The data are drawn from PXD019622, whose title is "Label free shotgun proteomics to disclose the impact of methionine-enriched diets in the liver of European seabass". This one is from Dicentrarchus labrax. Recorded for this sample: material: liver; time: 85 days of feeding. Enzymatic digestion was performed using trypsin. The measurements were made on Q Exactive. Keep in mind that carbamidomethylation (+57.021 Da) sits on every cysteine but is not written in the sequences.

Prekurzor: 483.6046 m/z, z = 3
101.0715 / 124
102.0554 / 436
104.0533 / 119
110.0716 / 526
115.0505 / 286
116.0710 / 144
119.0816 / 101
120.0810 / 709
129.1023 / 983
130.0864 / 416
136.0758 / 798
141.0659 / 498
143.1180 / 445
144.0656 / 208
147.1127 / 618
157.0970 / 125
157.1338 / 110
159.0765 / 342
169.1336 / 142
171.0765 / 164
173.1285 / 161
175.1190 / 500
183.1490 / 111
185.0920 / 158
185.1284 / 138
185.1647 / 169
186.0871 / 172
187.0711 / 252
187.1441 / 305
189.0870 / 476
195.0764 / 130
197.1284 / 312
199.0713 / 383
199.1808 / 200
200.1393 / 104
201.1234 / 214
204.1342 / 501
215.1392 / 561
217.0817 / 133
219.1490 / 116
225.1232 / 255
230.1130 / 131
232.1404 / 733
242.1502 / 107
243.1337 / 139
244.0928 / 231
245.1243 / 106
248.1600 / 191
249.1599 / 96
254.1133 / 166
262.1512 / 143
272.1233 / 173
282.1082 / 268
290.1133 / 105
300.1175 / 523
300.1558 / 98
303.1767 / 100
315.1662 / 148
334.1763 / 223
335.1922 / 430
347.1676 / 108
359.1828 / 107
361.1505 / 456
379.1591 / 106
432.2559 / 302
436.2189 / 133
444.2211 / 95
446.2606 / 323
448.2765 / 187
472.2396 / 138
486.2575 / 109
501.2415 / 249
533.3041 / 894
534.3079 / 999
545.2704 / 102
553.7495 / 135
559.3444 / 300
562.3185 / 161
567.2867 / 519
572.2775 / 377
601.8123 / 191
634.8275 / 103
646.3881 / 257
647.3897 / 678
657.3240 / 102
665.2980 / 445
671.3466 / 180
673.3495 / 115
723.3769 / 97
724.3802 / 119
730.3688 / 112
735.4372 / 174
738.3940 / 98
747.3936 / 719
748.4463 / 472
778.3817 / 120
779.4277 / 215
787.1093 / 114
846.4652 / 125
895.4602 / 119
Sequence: VTSTTLVGQNISTK
Match probability: 0.90
Other possibilities: none
Precursor neutral mass: 1447.792 Da; Order taken from the database: V1-T2, S3-L6, G8-Q9
Assignments: y1 = 147.11, y2 = 248.16, y3 = 335.19, y4 = 448.28, y5 = 562.32, y7 = 747.39, y8 = 846.47, b2 = 201.12, y1-H2O = 129.10, y1-NH3 = 130.09, y2-NH3++ = 116.07, y6-NH3 = 673.35, y7-NH3 = 730.37, b5-H2O = 472.24, a2 = 173.13, Imm-Q = 101.07
Likely co-fragmented peptide: ADGYILEGK (2+, m/z 483.25): b2 = 187.07, y2 = 204.13, b3 = 244.09, y4 = 446.26, y5 = 559.34, y7 = 779.43